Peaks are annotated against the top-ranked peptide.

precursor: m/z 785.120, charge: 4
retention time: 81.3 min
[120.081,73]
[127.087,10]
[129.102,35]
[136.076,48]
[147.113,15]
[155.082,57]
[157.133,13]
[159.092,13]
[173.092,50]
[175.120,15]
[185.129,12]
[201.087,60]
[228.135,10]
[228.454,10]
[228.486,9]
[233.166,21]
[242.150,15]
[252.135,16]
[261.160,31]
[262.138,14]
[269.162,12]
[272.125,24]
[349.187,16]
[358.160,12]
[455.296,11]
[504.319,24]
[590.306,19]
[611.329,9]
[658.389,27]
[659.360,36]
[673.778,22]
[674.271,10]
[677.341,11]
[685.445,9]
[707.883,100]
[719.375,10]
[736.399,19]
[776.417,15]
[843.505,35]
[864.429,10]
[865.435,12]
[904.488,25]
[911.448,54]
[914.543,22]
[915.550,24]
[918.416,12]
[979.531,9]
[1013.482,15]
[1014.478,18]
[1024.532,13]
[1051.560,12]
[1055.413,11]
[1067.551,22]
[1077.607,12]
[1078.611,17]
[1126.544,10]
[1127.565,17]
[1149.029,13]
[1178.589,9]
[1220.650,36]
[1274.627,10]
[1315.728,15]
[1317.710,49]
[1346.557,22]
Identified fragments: 147.11 (y1); 262.14 (y2); 1055.41 (y9); 1346.56 (y12); 673.78 (y12++); 918.42 (y16++); 1149.03 (y20++); 201.09 (b2); 272.13 (b3); 129.10 (y1-H2O); 173.09 (a2); 358.16 (internal LED); 120.08 (immonium F)
Interpretation: AEALEDLVGFKELFQTPGHTEESMTDDK (confidence 0.90)
PTMs: none
Intensity explained: 26%
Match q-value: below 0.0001
Organism: Homo sapiens
Measured neutral mass: 3136.451 Da
Order not fixed by the main ion series: A1-E2, L4-V8, G9-E12, L13-T16, P17-H19, T20-D26
Probably co-isolated: KVQVPNCDEIFYAGTGNLLLR (3+, m/z 784.08): 175.12 (y1); 455.30 (b4); 843.51 (y8); 914.54 (y9); 1077.61 (y10)

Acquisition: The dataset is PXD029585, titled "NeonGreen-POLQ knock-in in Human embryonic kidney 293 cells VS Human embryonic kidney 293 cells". The origin of the sample is Homo sapiens. Conditions of this sample: strain: HEK-293T; material: nuclear extract; extract: mNeonGreen-Trap immunoprecipitation. Proteins were cut into peptides with trypsin. Note that the data were acquired on Orbitrap Exploris 480 with HCD fragmentation.